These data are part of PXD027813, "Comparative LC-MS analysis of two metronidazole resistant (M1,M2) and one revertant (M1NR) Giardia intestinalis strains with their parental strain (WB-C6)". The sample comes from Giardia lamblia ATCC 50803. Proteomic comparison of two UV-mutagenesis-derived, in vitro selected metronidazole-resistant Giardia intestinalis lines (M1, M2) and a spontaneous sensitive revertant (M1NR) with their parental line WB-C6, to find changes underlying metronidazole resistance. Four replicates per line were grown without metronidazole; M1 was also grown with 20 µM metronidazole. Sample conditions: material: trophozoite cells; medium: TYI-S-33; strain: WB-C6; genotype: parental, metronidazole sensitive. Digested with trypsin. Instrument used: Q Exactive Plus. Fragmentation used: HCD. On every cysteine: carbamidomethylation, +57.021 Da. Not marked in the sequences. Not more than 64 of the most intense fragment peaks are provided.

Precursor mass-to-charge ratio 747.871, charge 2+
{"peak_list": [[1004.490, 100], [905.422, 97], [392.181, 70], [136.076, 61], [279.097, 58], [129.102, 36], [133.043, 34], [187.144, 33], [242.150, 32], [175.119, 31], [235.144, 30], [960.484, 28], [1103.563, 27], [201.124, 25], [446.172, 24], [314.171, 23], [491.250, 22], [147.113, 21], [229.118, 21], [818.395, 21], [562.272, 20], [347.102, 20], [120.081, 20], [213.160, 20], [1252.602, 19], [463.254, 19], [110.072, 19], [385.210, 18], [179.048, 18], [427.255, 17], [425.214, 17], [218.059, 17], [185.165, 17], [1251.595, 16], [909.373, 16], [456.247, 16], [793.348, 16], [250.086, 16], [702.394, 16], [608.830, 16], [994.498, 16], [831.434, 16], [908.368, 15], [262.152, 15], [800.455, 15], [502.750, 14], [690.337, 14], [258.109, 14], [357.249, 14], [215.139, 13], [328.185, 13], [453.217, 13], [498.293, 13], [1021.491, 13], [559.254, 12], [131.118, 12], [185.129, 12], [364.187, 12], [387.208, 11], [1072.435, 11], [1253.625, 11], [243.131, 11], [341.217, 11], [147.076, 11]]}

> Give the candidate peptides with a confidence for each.
* YDLVVSQQHYSR (0.99)

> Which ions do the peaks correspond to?
110.07 → imm(H)
136.08 → imm(Y)
175.12 → y1
185.17 → int LV-CO
201.12 → int DL-CO
213.16 → int LV
229.12 → int DL
262.15 → y2
279.10 → b2
328.19 → int DLV
364.19 → a3
392.18 → b3
425.21 → y3
427.26 → int DLVV
453.22 → y7(2+)
463.25 → a4
491.25 → b4
502.75 → y8(2+)
562.27 → y4
608.83 → y10(2+)
690.34 → y5
818.40 → y6
905.42 → y7
1004.49 → y8
1103.56 → y9

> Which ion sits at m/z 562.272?
m/z 562.272 corresponds to y4, i.e. the last 4 residues (HYSR), charge 1+.

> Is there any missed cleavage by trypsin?
No.

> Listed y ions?
y1, y2, y3, y4, y5, y6, y7, y8, y9 and y10.